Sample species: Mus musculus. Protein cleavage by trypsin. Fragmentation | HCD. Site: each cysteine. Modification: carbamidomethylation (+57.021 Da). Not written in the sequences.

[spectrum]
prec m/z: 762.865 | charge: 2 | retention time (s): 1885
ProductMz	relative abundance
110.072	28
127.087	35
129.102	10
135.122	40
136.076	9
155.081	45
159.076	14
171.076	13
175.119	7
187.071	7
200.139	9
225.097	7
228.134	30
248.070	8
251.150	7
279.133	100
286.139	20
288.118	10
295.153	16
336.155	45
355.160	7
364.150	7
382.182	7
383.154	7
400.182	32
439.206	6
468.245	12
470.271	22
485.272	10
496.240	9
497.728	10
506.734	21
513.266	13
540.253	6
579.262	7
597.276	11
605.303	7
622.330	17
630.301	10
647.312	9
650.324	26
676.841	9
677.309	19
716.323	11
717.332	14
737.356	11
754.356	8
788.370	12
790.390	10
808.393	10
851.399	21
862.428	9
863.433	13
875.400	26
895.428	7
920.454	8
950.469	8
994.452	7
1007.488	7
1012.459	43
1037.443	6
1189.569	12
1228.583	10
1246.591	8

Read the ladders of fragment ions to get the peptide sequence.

For the precursor at m/z 762.865 in charge state 2+, the neutral mass is 1523.715 Da.

y ladder, starting at 19.018 for water plus a proton, read from the C-terminus:
y2 279.133: +260.115 = tentatively L/I + M(+15.99), or P + Y, order unknown
y3 336.155: +57.022 = G
y4 470.271: +134.116 = K(+6.02)
y5 630.301: +160.030 = C(+57.02)
y6 717.332: +87.031 = S
y7 788.370: +71.038 = A
y8 875.400: +87.030 = S
y9 1012.459: +137.059 = H
Remainder from the last y ion to MH+: 512.26 = an unassigned stretch

From a start of one proton (1.007), the b ions read from the N-terminal end:
b? 286.139: +285.132 = tentatively E + R, or V + W, order unknown
b? 400.182: +114.043 = N
b? 513.266: +113.084 = L/I
b? 650.324: +137.058 = H
b? 737.356: +87.032 = S
b? 808.393: +71.037 = A
b? 895.428: +87.035 = S
b? 1189.569: +294.141 = possibly F + F
b? 1246.591: +57.022 = G
MH+ - H2O - last b ion: 260.12 = tentatively L/I + M(+15.99), or P + Y, order unknown

These singly charged ions give only part of the sequence: (285.132 Da)NLHSASCK[+6.0201]G(260.115 Da). L = Leu or Ile.

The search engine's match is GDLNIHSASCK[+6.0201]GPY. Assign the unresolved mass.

The gap of 285.132 is GDL, calculated 285.132.
The gap of 260.115 is PY, calculated 260.116.
The whole peptide comes to 1523.713 Da, against 1523.715 measured.

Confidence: very high
Identified fragments: 279.133 (y2); 336.155 (y3); 470.271 (y4); 630.301 (y5); 717.332 (y6); 788.370 (y7); 875.400 (y8); 1012.459 (y9); 506.734 (y9++); 676.841 (y12++); 286.139 (b3); 400.182 (b4); 513.266 (b5); 650.324 (b6); 737.356 (b7); 808.393 (b8); 895.428 (b9); 1189.569 (b11); 1246.591 (b12); 994.452 (y9-H2O); 497.728 (y9-H2O++); 383.154 (b4-NH3); 496.240 (b5-NH3); 790.390 (b8-H2O); 1037.443 (b10-H2O); 1228.583 (b12-H2O); 485.272 (a5); 622.330 (a6); 754.356 (precursor-NH3++); 127.087 (internal-GP-CO); 155.081 (internal-GP); 159.076 (internal-SA); 200.139 (internal-LN-CO); 225.097 (internal-HS); 228.134 (internal-LN); 248.070 (internal-SC); 251.150 (internal-IH); 295.153 (internal-CK[+6.0201]); 382.182 (internal-SCK[+6.0201]); 439.206 (internal-SCK[+6.0201]G); 110.072 (immonium H); 136.076 (immonium Y)